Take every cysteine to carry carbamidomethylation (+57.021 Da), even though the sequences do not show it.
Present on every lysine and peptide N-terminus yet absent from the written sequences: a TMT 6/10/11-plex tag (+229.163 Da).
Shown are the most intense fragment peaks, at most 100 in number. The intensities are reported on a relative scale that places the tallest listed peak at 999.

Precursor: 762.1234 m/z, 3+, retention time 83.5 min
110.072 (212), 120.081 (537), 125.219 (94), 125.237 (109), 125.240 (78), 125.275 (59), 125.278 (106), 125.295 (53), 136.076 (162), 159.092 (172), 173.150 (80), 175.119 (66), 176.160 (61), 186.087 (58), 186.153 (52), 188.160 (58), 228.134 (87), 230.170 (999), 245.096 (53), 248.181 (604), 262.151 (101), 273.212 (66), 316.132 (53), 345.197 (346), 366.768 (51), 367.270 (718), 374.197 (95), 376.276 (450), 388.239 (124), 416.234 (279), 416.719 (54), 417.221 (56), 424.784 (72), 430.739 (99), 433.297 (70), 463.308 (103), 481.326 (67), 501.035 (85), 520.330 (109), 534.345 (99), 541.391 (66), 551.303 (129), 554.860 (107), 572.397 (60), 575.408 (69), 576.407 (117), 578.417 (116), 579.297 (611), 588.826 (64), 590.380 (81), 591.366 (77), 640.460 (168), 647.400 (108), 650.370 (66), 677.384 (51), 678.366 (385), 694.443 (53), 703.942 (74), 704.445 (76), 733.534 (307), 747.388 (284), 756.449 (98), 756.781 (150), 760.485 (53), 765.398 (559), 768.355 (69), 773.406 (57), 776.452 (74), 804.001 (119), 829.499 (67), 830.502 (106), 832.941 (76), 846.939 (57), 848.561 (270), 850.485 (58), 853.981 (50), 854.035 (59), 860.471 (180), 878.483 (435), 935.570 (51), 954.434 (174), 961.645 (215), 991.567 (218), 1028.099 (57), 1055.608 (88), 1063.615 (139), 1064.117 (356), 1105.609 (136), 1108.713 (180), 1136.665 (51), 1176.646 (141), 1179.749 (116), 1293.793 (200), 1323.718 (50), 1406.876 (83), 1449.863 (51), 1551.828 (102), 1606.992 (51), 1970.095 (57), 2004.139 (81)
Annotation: 120.08 immonium F | 136.08 immonium Y | 186.09 internal-NA | 228.13 internal-LN | 230.17 intact tag | 345.20 b1 | 367.27 y2 2+ | 376.28 y1 | 388.24 a2 | 416.23 b2 | 424.78 y3 2+ | 481.33 y4 2+ | 551.30 a3 | 554.86 y5 2+ | 579.30 b3 | 590.38 y6 2+ | 647.40 y7 2+ | 650.37 a4 | 678.37 b4 | 703.94 y8 2+ | 704.45 y8 2+ isotope | 733.53 y2 | 747.39 b5-H2O | 756.45 precursor-NH3 3+ | 756.78 precursor-NH3 3+ isotope | 760.49 y9 2+ | 765.40 b5 | 804.00 y10 2+ | 848.56 y3 | 850.49 a6 | 860.47 b6-H2O | 878.48 b6 | 961.65 y4 | 991.57 b7 | 1105.61 b8 | 1108.71 y5 | 1176.65 b9 | 1179.75 y6 | 1293.79 y7 | 1323.72 b10 | 1406.88 y8 | 1551.83 b12 | 1606.99 y10
Best hit: DAYVSLLNAFIDKK
P(correct): 99%
Modifications: only the fixed ones | Elemental formula: C98[13C]12H177N20[15N]3O28 | Theoretical neutral mass: 2283.3447 Da | Share of listed intensity explained: 64% | Cleavages seen: 13 of 13 | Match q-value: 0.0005 | Order taken from the database: none

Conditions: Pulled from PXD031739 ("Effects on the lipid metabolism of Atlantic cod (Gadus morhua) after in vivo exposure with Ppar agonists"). The sample material stems from Gadus morhua. Recorded for this sample: material: liver. Digestion: trypsin. Fragment spectra were generated by HCD and measured on Q Exactive.